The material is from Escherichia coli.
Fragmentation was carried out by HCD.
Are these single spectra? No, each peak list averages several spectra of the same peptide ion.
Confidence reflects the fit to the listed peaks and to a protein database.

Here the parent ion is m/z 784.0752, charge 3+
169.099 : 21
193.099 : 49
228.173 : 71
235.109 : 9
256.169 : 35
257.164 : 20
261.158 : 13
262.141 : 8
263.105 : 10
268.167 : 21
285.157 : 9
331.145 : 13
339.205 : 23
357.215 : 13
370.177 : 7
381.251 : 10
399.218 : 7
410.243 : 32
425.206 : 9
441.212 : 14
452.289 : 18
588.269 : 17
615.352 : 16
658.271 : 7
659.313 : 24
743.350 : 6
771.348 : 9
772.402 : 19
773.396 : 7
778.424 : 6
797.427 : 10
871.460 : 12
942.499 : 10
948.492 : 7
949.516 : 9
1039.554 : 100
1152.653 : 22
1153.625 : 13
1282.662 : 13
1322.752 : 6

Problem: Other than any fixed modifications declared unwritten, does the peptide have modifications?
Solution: Yes, it has carbamidomethylation on the N-terminus and carbamidomethylation on T6.

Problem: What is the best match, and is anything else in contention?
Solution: [Carbamidomethyl]-VVTAPT[Carbamidomethyl]NGACGIIPAVLAYYDK (confidence 99%)

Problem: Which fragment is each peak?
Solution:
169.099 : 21 [int AP]
193.099 : 49 [n/a]
228.173 : 71 [a2+]
235.109 : 9 [int AY]
256.169 : 35 [b2+]
257.164 : 20 [n/a]
261.158 : 13 [n/a]
262.141 : 8 [y2+]
263.105 : 10 [n/a]
268.167 : 21 [int PAV]
285.157 : 9 [n/a]
331.145 : 13 [n/a]
339.205 : 23 [b3-H2O+]
357.215 : 13 [b3+]
370.177 : 7 [int PT[Carbamidomethyl]N]
381.251 : 10 [int GIIP]
399.218 : 7 [n/a]
410.243 : 32 [b4-H2O+]
425.206 : 9 [y3+]
441.212 : 14 [int APT[Carbamidomethyl]N]
452.289 : 18 [int PAVLA]
588.269 : 17 [y4+]
615.352 : 16 [int PAVLAY]
658.271 : 7 [n/a]
659.313 : 24 [y5+]
743.350 : 6 [n/a]
771.348 : 9 [n/a]
772.402 : 19 [y6+]
773.396 : 7 [y6+ 13C]
778.424 : 6 [parent-NH3+++]
797.427 : 10 [b7+]
871.460 : 12 [y7+]
942.499 : 10 [y8+]
948.492 : 7 [n/a]
949.516 : 9 [n/a]
1039.554 : 100 [y9+]
1152.653 : 22 [y10+]
1153.625 : 13 [n/a]
1282.662 : 13 [n/a]
1322.752 : 6 [y12+]

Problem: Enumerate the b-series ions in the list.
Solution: b2, b3 and b7.